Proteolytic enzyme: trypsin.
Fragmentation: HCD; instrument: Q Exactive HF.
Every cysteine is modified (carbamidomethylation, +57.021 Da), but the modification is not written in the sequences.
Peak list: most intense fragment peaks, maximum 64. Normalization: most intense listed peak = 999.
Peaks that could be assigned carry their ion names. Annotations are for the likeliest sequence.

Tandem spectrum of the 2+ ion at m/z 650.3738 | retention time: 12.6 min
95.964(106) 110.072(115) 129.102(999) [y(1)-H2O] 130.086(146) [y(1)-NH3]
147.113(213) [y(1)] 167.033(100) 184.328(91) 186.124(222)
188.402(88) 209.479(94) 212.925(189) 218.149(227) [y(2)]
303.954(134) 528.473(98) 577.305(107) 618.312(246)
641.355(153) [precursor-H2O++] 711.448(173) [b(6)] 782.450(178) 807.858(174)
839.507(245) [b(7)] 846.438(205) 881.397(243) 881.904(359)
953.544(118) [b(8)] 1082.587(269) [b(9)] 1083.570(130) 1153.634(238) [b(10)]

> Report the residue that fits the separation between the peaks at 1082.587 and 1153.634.
The spacing comes out at 71.047. That corresponds to alanine (A), residue mass 71.037.

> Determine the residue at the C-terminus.
Residue: lysine (K).

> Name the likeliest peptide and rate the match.
RKAELLQNEAK, 99%